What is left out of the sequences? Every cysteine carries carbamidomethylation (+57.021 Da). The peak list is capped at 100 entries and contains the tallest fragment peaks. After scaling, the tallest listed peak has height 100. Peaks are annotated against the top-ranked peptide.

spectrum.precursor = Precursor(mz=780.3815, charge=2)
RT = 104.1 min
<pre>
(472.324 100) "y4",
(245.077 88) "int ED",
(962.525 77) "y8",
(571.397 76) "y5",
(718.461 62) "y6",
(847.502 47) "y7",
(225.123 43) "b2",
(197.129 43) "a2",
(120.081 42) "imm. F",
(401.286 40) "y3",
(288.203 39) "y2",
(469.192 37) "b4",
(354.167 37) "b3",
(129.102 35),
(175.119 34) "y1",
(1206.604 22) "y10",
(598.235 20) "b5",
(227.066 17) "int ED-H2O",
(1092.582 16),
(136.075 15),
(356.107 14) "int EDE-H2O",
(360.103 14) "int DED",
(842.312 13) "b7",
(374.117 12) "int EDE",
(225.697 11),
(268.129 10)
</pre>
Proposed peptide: (-17.03)-QLEDEDEFVALLR
Assignment confidence: 99%
Mods: cyclisation to pyroglutamate on the N-terminus
Elemental formula: C69H106N16O25
Calculated monoisotopic mass: 1558.7515 Da
Error: -2.0 ppm
Matched intensity: 91%
Taxon: Solanum lycopersicum

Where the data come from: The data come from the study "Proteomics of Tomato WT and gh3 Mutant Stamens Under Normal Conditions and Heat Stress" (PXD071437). Sample source (organism): Solanum lycopersicum. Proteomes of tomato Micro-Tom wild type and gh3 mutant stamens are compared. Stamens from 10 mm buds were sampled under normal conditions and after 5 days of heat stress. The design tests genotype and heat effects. The protease used was trypsin. Instrument: Q Exactive.